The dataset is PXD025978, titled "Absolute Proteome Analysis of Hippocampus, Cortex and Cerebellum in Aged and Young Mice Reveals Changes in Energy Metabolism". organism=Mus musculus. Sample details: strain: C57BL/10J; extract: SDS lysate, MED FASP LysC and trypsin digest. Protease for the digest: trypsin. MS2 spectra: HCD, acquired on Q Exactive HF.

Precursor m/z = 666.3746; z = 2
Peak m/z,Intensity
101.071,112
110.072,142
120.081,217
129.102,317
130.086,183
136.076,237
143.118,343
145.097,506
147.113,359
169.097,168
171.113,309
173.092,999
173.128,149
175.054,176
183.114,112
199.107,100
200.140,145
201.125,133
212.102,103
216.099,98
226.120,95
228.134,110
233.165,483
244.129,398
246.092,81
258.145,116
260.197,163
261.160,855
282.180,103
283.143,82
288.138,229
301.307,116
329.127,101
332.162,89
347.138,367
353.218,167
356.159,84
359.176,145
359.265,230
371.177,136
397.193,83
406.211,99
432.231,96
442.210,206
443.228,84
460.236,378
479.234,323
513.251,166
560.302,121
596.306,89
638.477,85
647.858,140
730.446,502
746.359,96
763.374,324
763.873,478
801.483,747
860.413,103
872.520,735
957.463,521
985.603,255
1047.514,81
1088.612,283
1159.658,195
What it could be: {"TAACLAAGNTVVIK": "90%"}
Mods: none
Chemical formula: C57H102N16O18S
Bond coverage: 9 of 13
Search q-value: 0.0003
Stretches of unproven order: T1-A2, G8-V11
Interpreted peaks: y1-H2O at 129.102, y1-NH3 at 130.086, a2 at 145.097, y1 at 147.113, b2 at 173.092, internal-TV-CO at 173.128, internal-AC at 175.054, internal-TV-H2O at 183.114, internal-TV at 201.125, internal-NT at 216.099, b3-H2O at 226.120, b3 at 244.129, internal-AAC at 246.092, y2 at 260.197, internal-ACL at 288.138, b4-H2O at 329.127, b4 at 347.138, internal-AACL at 359.176, y3 at 359.265, b5-H2O at 442.210, b6-H2O at 513.251, y7 at 730.446, y8 at 801.483, y9 at 872.520, y10 at 985.603, y11 at 1088.612, y12 at 1159.658